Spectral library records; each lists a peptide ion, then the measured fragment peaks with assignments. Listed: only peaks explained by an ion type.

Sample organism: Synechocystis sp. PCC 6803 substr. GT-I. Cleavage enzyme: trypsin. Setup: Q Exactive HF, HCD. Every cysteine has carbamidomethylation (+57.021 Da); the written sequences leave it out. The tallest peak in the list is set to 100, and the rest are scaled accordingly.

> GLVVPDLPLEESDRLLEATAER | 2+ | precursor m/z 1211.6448
171.113 2 b(2)
175.119 18 y(1)
213.087 2 int PD
270.181 20 b(3)
341.254 2 a(4)
369.251 2 b(4)
375.199 2 y(3)
476.247 2 y(4)
547.283 11 y(5)
694.414 2 b(7)
864.938 11 y(15)^2
902.494 5 y(8)
921.484 100 y(16)^2
969.989 2 y(17)-H2O^2
1019.011 5 y(18)-NH3^2
1027.523 17 y(18)^2
1058.596 18 y(9)
1077.059 5 y(19)^2
1202.648 9 precursor-H2O^2
1203.139 17 precursor-NH3^2
1364.689 7 b(13)
1711.856 6 y(15)-NH3
1876.000 7 b(17)
2037.019 8 y(18)-NH3
2054.046 2 y(18)
2055.064 4 y(18) M+1
2248.167 6 b(21)
Match confidence: 99%

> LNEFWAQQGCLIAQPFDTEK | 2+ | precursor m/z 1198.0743
211.108 2 b(2)-NH3
228.134 11 b(2)
244.093 6 int NE
258.145 2 y(2)-H2O
276.155 3 y(2)
334.155 4 int FW
340.149 2 b(3)-NH3
357.177 18 b(3)
360.155 5 int PFD
377.203 10 y(3)
386.181 3 int WAQ
391.161 10 int NEF
461.203 4 int PFDT
476.251 4 a(4)
487.220 3 b(4)-NH3
492.230 9 y(4)
504.245 8 b(4)
577.240 4 int NEFW
590.245 6 int PFDTE
639.296 3 y(5)
662.333 5 a(5)
690.325 8 b(5)
718.342 5 y(6)-H2O
736.351 100 y(6)
744.335 4 b(6)-NH3
761.361 11 b(6)
846.399 6 y(7)-H2O
847.384 18 y(7)-NH3
864.409 8 y(7)
872.395 4 b(7)-NH3
889.418 6 b(7)
935.447 39 y(8)
1000.450 3 b(8)-NH3
1017.479 5 b(8)
1048.532 13 y(9)
1161.618 8 y(10)
1234.536 3 b(10)
1321.649 6 y(11)
1347.614 3 b(11)
1378.668 28 y(12)
1460.707 3 b(12)
1488.715 3 y(13)-H2O
1489.703 10 y(13)-NH3
1506.726 12 y(13)
1616.766 3 y(14)-H2O
1617.764 10 y(14)-NH3
1634.788 9 y(14)
1705.823 21 y(15)
1891.899 8 y(16)
Match confidence: 99%

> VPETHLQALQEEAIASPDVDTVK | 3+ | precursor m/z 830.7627
185.129 7 int AL
201.087 6 int EA
213.087 5 int PD
241.082 7 int EE-H2O
258.109 8 int QE
259.092 8 int EE
312.120 5 int EEA-H2O
330.129 13 int EEA
347.229 8 y(3)
387.151 11 int QEE
387.206 7 y(7)^2
427.182 10 int PDVD
438.733 6 b(8)^2
458.188 6 int QEEA
462.256 10 y(4)
559.304 13 b(10)^2
561.325 12 y(5)
578.293 5 int PETHL
623.825 23 b(11)^2
677.361 9 b(6)
688.346 36 b(12)^2
706.351 14 int PETHLQ
715.354 5 b(13)-NH3^2
723.865 25 b(13)^2
773.404 62 y(7)
805.421 12 b(7)
860.436 74 y(8)
876.459 19 b(8)
913.465 7 y(9)-H2O
931.474 100 y(9)
989.542 33 b(9)
1044.557 39 y(10)
1115.594 27 y(11)
1117.601 22 b(10)
1244.637 9 y(12)
1246.649 9 b(11)
1373.681 7 y(13)
1375.687 10 b(12)
1446.725 20 b(13)
Match confidence: 99%

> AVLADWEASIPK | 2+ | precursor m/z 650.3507
129.102 6 y(1)-H2O
130.086 3 y(1)-NH3
143.118 100 a(2)
147.113 8 y(1)
157.134 19 int LA-CO
159.092 6 imm W
171.113 87 b(2)
185.129 18 int LA
185.165 4 int VL-CO
213.160 3 int VL
226.155 7 y(2)-H2O
244.166 74 y(2)
274.119 4 int DW-CO
284.197 42 b(3)
300.155 16 int LAD
302.114 6 int DW
316.129 5 int WE
327.239 2 a(4)
355.234 5 b(4)
357.250 8 y(3)
373.151 1 int ADW
387.167 7 int WEA
431.157 6 int DWE
444.282 8 y(4)
470.261 3 b(5)
474.199 2 int WEAS
502.193 9 int ADWE
515.318 13 y(5)
644.361 16 y(6)
830.441 23 y(7)
927.454 1 y(8)-H2O
945.468 44 y(8)
1016.505 46 y(9)
1129.589 31 y(10)
Match confidence: 99%

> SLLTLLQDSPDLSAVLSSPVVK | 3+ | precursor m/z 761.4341
169.134 7 int PV-CO
173.129 24 y(3)^2
197.129 12 int PV
201.124 32 b(2)
213.087 15 int PD
215.139 8 int LT
242.150 5 int LQ
244.093 5 int QD
246.181 15 y(2)
258.145 5 int SAV
284.161 9 int SPV
296.197 11 b(3)-H2O
314.207 16 b(3)
326.171 8 int PDL
371.192 9 int SSPV
397.245 28 b(4)-H2O
413.203 5 int SPDL
415.255 20 b(4)
442.302 39 y(4)
470.261 6 int LLQD
500.345 5 a(5)
510.329 33 b(5)-H2O
528.339 20 b(5)
529.335 38 y(5)
616.367 91 y(6)
623.413 15 b(6)-H2O
641.423 19 b(6)
729.451 100 y(7)
769.482 8 b(7)
828.519 58 y(8)
884.508 8 b(8)
899.556 27 y(9)
953.530 7 b(9)-H2O
971.542 13 b(9)
986.589 29 y(10)
1183.621 16 b(11)
1311.755 13 y(13)
1365.729 6 b(13)-H2O
1513.808 6 y(15)
Match confidence: 99%

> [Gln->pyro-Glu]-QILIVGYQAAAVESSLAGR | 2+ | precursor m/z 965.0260
136.076 9 imm Y
232.141 11 y(2)
303.177 10 y(3)
338.208 36 b(3)
420.187 5 int GYQA
423.297 34 a(4)
448.220 6 int VGYQ
451.292 69 b(4)
503.295 6 y(5)
550.360 25 b(5)
590.327 15 y(6)
607.382 31 b(6)
719.369 30 y(7)
770.443 6 b(7)
818.437 26 y(8)
889.474 35 y(9)
960.511 36 y(10)
969.542 16 b(9)
1031.548 48 y(11)
1159.607 37 y(12)
1322.670 18 y(13)
1379.693 100 y(14)
1478.762 34 y(15)
Match confidence: 99%